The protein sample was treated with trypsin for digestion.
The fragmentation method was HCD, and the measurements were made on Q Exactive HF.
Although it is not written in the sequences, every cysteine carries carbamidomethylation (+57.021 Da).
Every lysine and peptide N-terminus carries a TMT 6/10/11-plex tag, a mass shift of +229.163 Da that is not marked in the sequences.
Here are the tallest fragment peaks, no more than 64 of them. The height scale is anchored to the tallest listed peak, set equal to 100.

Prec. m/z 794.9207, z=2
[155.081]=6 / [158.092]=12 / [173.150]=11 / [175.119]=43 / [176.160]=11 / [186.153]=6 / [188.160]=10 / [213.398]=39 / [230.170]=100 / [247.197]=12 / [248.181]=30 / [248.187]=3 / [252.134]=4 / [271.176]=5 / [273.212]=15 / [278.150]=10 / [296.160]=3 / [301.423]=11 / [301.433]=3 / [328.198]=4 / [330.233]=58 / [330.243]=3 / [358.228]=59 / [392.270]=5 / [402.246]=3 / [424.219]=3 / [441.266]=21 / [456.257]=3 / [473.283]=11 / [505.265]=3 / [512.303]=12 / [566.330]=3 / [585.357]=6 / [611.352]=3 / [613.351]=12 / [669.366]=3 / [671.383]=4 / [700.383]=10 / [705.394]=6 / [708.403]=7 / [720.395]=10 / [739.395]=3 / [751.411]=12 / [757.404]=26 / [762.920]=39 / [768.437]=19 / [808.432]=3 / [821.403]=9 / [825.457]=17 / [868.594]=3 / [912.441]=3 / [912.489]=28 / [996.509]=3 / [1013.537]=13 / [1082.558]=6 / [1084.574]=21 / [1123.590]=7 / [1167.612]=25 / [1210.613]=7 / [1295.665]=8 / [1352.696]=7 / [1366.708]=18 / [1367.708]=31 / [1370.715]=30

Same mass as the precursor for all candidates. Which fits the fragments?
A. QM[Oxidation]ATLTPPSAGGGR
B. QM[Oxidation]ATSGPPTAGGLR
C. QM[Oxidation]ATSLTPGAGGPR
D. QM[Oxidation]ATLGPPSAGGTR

B, i.e. QM[Oxidation]ATSGPPTAGGLR.

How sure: 99%
Annotated peaks: {"158.09": "y1-NH3", "175.12": "y1", "230.17": "intact tag", "252.13": "int. GPP", "271.18": "y2-NH3", "278.15": "int. PPT-H2O", "296.16": "int. PPT", "328.20": "y3-NH3", "330.23": "a1", "358.23": "b1", "402.25": "y4", "424.22": "int. PPTAG", "441.27": "b2-CH4SO", "456.26": "y5-NH3", "473.28": "y5", "505.27": "b2", "512.30": "b3-CH4SO", "613.35": "b4-CH4SO", "671.38": "y7", "700.38": "b5-CH4SO", "751.41": "y8-NH3", "757.40": "b6-CH4SO", "762.92": "p-CH4SO²⁺", "768.44": "y8", "808.43": "y9-NH3", "821.40": "b6", "825.46": "y9", "912.49": "y10", "996.51": "y11-NH3", "1013.54": "y11", "1084.57": "y12", "1123.59": "b10-CH4SO", "1167.61": "y13-CH4SO"}